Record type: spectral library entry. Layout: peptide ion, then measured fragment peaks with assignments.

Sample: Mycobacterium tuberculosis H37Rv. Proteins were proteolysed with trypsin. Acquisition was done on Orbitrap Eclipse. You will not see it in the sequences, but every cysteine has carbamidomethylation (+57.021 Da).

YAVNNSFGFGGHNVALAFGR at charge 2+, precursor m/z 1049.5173
119.049 8
133.065 7
136.076 14 imm Y
175.119 16 y1
181.664 17
207.113 21 a2
229.093 12 internal NN
232.141 24 y2
235.108 36 b2
287.103 9
316.125 7 internal NNS
334.178 7 b3
379.210 26 y3
450.247 45 y4
545.232 7 b5-NH3
563.331 35 y5
634.369 49 y6
651.845 12 y13++
725.377 8 y14++
733.440 18 y7
768.892 10 y15++
825.915 9 y16++
847.480 37 y8
874.426 15 y17-NH3++
882.934 19 y17++
932.465 17 y18++
967.987 7 y19++
973.474 7
984.537 28 y9
1032.989 7
1041.005 22 prec-NH3++
1041.544 36
1042.563 12
1098.582 100 y11
1245.648 36 y12
1302.672 100 y13
1449.740 33 y14
1536.761 17 y15
1650.793 7
1651.835 7
How sure: very strong, 99%

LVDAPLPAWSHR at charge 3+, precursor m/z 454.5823
110.071 9 imm H
120.080 11
129.102 6
133.065 30
136.075 5
141.102 7 internal AP-CO
159.076 8
169.098 7 internal AP
175.119 20 y1
181.667 6
183.149 24 internal PL-CO
185.165 42 a2
211.143 9 internal PL
213.160 12 b2
226.118 11
284.121 7
288.204 6
328.190 7 b3
331.211 6
334.120 10
344.138 8
353.143 6
375.236 17
377.193 25 y6++
399.218 10
444.256 6
472.245 6
488.319 9
490.264 6
505.263 7
542.161 6
561.298 12
574.808 6
585.291 15 y4
603.315 8
618.345 9
656.329 15 y5
736.353 6 y6-NH3
753.381 100 y6
963.517 8
How sure: very strong, 99%

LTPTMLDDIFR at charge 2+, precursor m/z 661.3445
120.081 22 imm F
136.076 8
142.123 9
152.107 7
171.113 31 internal TP-CO
175.119 18 y1
181.098 12 internal TP-H2O
181.671 7
187.145 27 a2
199.108 30 internal TP
201.088 13
215.140 16 b2
263.141 7
312.140 12 internal PTM-H2O
314.175 8
330.150 10 internal PTM
435.275 18 y3
484.282 7
516.281 9
533.283 7 y4-NH3
540.824 8
541.322 8
550.305 24 y4
554.285 75 y9++
558.265 7 internal PTMLD
604.810 9 y10++
643.374 9
665.334 37 y5
708.380 8
709.388 10
778.421 56 y6
823.483 7
892.511 9
893.508 10
909.462 100 y7
952.495 7
1010.512 83 y8
1020.491 13
1089.550 9 y9-H2O
1107.566 81 y9
How sure: very strong, 99%

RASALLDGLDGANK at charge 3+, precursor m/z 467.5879
110.071 27
115.087 9
120.081 24
129.102 18 y1-H2O
133.043 12
136.076 9
173.129 10
175.119 49
201.124 10
204.134 9
209.103 11
212.104 11
226.119 10
240.099 10
253.095 9
255.146 24
261.156 13 y2
272.173 67
353.182 9
358.221 12 a4
364.236 23
371.242 29
386.216 41 b4
389.215 20 y4
435.271 17
449.831 25
471.306 41 a5
472.291 63
499.301 100 b5
504.243 29 y5
523.302 15
584.388 11 a6
612.386 16 b6
632.320 23
639.357 16
674.350 19 y7
727.412 10 b7
768.404 15
784.436 18 b8
789.375 23 y8
How sure: very strong, 99%

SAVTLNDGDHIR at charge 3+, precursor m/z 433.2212
110.071 17 imm H
120.080 13
128.107 8
129.102 17
131.081 72 a2
136.076 18
143.118 12
157.134 11
158.092 7 y1-NH3
159.076 33 b2
173.128 19 internal VT-CO
175.119 48 y1
178.053 8
181.658 14
183.113 15 internal VT-H2O
187.144 97 internal TL-CO
201.124 12 internal VT
208.954 10
210.025 11
210.950 14
215.140 12 internal TL
288.203 19 y2
299.159 9 y5++
322.189 9
405.181 8 y7-NH3++
405.235 8
413.696 16 y7++
425.263 57 y3
470.236 7 y8++
478.236 8
480.243 9
559.326 8
597.312 55 y5
712.341 41 y6
808.368 9 y7-H2O
809.356 23 y7-NH3
826.382 100 y7
837.349 9
939.467 25 y8
1040.513 14 y9
How sure: very strong, 99%